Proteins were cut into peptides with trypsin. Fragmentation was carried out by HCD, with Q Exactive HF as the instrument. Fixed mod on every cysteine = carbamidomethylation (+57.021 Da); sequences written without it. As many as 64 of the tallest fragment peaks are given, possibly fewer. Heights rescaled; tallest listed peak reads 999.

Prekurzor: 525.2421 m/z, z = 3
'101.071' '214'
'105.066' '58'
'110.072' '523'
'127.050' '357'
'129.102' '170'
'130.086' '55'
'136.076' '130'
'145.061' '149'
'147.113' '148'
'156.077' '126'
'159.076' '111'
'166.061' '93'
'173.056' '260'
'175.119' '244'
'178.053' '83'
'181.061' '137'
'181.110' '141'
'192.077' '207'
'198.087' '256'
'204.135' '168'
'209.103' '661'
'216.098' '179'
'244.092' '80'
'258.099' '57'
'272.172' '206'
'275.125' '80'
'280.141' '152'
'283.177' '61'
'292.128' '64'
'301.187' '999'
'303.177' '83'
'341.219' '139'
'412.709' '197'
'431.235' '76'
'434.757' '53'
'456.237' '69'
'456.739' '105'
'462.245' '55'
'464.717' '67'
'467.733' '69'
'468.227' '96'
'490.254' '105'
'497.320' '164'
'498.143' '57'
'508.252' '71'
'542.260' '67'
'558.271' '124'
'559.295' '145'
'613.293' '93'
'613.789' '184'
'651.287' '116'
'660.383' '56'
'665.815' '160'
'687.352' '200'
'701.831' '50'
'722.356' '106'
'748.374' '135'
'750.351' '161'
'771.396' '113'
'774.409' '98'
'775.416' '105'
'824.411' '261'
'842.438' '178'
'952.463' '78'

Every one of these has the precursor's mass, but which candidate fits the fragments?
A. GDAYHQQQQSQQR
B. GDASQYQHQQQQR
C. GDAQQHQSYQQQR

The answer is B.

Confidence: 99%
Interpreted peaks:
y1: 175.119
y2: 303.177
y3: 431.235
y4: 559.295
y5: 687.352
y6: 824.411
y6(2+): 412.709
y7: 952.463
y8(2+): 558.271
y10(2+): 665.815
b2: 173.056
b3: 244.092
y7-NH3(2+): 468.227
y9-NH3(2+): 613.789
a2: 145.061
a3: 216.098
imm Q: 101.071
imm H: 110.072
imm Y: 136.076